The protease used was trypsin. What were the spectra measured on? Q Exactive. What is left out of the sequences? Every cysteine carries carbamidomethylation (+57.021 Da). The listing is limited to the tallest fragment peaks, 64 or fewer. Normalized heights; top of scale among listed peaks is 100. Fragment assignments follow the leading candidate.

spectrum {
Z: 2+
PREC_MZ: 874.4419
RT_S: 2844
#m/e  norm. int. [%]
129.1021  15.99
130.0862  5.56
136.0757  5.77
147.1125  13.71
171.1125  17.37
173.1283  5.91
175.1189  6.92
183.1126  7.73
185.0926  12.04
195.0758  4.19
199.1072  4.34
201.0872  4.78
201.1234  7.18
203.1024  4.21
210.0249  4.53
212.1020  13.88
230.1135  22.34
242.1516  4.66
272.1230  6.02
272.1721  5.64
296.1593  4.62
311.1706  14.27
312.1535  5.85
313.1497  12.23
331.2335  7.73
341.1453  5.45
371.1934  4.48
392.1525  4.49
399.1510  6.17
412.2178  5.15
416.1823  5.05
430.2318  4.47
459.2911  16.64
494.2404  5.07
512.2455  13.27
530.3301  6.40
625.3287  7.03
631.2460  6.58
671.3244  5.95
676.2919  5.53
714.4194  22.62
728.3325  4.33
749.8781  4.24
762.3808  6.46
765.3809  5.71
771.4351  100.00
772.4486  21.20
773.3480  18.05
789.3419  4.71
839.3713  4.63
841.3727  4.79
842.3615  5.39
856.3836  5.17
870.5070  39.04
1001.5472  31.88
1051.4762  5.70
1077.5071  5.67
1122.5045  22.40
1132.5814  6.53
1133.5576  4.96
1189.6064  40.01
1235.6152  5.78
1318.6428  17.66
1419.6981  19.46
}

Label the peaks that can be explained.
[(147.1125, "y1"), (331.2335, "y3"), (459.2911, "y5"), (530.3301, "y6"), (714.4194, "y8"), (771.4351, "y9"), (870.5070, "y10"), (1001.5472, "y11"), (1132.5814, "y12"), (1189.6064, "y13"), (1318.6428, "y14"), (1419.6981, "y15"), (201.1234, "b2"), (430.2318, "b4"), (129.1021, "y1-H2O"), (130.0862, "y1-NH3"), (765.3809, "y16-H2O²⁺"), (183.1126, "b2-H2O"), (311.1706, "b3-H2O"), (312.1535, "b3-NH3"), (412.2178, "b4-H2O"), (173.1283, "a2"), (185.0926, "int. PS"), (212.1020, "int. TQ-H2O"), (230.1135, "int. TQ"), (313.1497, "int. GPSA")]

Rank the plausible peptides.
VTQTEGMMVGPSAGAAIK
Confidence: 99%

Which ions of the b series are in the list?
b2 and b4.